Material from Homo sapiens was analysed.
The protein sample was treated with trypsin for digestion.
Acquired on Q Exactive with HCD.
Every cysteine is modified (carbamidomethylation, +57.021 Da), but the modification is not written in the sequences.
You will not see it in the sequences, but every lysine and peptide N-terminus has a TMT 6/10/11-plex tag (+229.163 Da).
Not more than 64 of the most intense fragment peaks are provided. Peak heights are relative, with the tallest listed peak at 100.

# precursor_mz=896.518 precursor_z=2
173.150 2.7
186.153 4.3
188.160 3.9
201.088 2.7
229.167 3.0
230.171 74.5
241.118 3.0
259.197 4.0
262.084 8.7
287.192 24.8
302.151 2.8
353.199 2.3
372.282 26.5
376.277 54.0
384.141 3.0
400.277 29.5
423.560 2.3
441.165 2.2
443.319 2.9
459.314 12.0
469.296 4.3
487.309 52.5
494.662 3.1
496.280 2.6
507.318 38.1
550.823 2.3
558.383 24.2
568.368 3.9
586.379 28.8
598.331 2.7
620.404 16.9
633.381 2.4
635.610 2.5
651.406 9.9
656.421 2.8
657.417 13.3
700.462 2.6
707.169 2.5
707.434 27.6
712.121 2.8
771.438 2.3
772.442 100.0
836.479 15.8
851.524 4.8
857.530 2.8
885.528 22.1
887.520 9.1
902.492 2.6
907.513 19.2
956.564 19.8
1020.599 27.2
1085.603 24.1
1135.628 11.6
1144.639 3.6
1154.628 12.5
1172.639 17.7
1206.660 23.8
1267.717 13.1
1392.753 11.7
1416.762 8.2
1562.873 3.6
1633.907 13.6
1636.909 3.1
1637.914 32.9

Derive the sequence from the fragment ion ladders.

With m/z 896.518 and charge 2+, the precursor has a neutral mass of 1791.021 Da.

Stepping through the y ions from the C-terminus, beginning from water plus a proton (19.018):
y1 376.277: +357.259 = K(+229.16)
y2 507.318: +131.041 = M
y3 620.404: +113.086 = L/I
y4 707.434: +87.030 = S
y5 836.479: +129.045 = E
y6 907.513: +71.034 = A
y7 1020.599: +113.086 = L/I
y8 1135.628: +115.029 = D
y9 1206.660: +71.032 = A
y? 1392.753: +186.093 = maybe W, or S + V; order not shown
Gap from the last y ion to MH+: 399.28 = maybe A + V, or G + L/I, after taking off the terminal +229.16; order not shown

Reading the b ions from the N-terminus, with a proton (1.007) as the start:
b1 287.192: +286.185 = G with the terminal +229.16
b2 400.277: +113.085 = L/I
b3 487.309: +87.032 = S
b4 586.379: +99.070 = V
b5 657.417: +71.038 = A
b6 772.442: +115.025 = D
b7 885.528: +113.086 = L/I
b8 956.564: +71.036 = A
b9 1085.603: +129.039 = E
b10 1172.639: +87.036 = S
b12 1416.762: +244.123 = maybe F + P, or L/I + M; order not shown
How far from the last b ion to MH+ minus water? 357.26 = K(+229.16)

The matching sequence is GLSVADLAESIMK, which has a calculated mass of 1791.022 Da. The ladders do not distinguish L from I.

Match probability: 99%
Peak assignments: 201.088 int(AE), 230.171 cleaved tag, 259.197 a_1, 287.192 b_1, 372.282 a_2, 376.277 y_1, 400.277 b_2, 459.314 a_3, 469.296 b_3-18, 487.309 b_3, 507.318 y_2, 558.383 a_4, 568.368 b_4-18, 586.379 b_4, 620.404 y_3, 657.417 b_5, 707.434 y_4, 772.442 b_6, 836.479 y_5, 857.530 a_7, 885.528 b_7, 887.520 prec-18^2, 907.513 y_6, 956.564 b_8, 1020.599 y_7, 1085.603 b_9, 1135.628 y_8, 1144.639 a_10, 1154.628 b_10-18, 1172.639 b_10, 1206.660 y_9, 1267.717 b_11-18, 1392.753 y_11, 1416.762 b_12